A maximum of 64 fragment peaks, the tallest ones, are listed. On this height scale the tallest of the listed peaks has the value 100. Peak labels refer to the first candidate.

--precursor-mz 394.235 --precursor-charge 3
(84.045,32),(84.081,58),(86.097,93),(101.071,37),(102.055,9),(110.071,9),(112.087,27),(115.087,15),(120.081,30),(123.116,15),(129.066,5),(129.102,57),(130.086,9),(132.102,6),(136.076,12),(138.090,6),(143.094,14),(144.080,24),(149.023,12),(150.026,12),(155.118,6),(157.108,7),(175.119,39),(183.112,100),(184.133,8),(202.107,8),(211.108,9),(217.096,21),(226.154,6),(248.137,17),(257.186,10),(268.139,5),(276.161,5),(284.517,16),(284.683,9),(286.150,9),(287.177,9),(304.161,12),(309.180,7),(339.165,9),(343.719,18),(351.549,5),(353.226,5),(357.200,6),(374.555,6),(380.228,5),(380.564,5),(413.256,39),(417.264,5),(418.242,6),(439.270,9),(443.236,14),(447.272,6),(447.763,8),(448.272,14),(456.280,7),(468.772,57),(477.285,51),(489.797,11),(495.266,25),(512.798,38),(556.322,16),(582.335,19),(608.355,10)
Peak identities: 84.045 a1, 86.097 imm L/I, 101.071 imm Q, 102.055 imm E, 112.087 imm R-NH3, 157.108 y1-H2O, 175.119 y1, 183.112 a2, 211.108 b2, 248.137 b4++, 286.150 y2-H2O, 287.177 y4++, 304.161 y2, 339.165 b3, 343.719 y5++, 413.256 y6-NH3++, 439.270 b7++, 443.236 y3-NH3, 477.285 y7-NH3++, 495.266 b4, 556.322 y4-NH3, 608.355 b5
Peptide candidates:
  [Gln->pyro-Glu]-QVQRILRER [0.99]
Mods: cyclisation to pyroglutamate on the N-terminus
Formula: C50H89N19O14
Monoisotopic mass: 1179.6836 Da
Backbone bonds with an ion: 6 of 8
Protein match: Origin recognition complex subunit 4 (ORC4, O43929)
Residues: 19-27
Species: Homo sapiens
Precursor neutral mass: 1179.683 Da

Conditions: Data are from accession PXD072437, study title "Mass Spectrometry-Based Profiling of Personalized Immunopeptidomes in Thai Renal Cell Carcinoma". Sample origin: Homo sapiens. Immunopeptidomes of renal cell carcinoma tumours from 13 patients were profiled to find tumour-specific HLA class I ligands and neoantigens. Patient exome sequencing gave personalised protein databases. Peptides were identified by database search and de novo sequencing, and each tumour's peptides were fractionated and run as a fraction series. Recorded for this sample: material: kidney tumour tissue; clinical group: renal cell carcinoma; extract: HLA class I immunopeptides (W6/32 immunoprecipitation); fraction: 2. Measurement was carried out with no protease digestion. The measurements were made on Q Exactive HF.